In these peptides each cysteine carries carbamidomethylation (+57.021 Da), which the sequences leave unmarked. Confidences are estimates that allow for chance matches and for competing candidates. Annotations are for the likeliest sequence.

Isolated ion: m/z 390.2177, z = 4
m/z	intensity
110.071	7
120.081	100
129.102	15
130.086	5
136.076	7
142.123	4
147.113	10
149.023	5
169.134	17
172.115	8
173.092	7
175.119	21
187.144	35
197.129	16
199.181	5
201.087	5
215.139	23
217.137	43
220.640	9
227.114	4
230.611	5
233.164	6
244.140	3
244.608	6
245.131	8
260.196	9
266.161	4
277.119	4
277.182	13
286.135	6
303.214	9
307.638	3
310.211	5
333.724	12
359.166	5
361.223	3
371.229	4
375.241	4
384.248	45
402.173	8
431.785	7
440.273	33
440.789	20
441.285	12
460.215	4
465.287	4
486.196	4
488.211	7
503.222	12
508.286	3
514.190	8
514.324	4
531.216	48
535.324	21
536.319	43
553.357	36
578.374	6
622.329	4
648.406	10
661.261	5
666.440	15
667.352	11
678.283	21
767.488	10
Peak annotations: 175.119 is y1 +R | 303.214 is y2 +K | 440.273 is y3 +H | 220.640 is y3^2 | 553.357 is y4 +I | 277.182 is y4^2 | 666.440 is y5 +L | 333.724 is y5^2 | 767.488 is y6 +T | 384.248 is y6^2 | 440.789 is y7^2 +L | 514.324 is y8^2 +F | 402.173 is b3 +[+43.0058]-SRD | 531.216 is b4 +E | 678.283 is b5 +F | 375.241 is y6-H2O^2 | 431.785 is y7-H2O^2 | 514.190 is b4-NH3 | 661.261 is b5-NH3 | 503.222 is a4 | 187.144 is internal-LT-CO | 197.129 is internal-LT-H2O | 215.139 is internal-LT | 266.161 is internal-HK | 277.119 is internal-EF | 110.071 is immonium H | 120.081 is immonium F
Rank 1: [+43.0058]-SRDEFLTLIHKR (0.50)

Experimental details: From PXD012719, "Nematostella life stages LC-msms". In terms of species, the sample is from Nematostella vectensis. Proteolysis: trypsin. Measured on Q Exactive (HCD).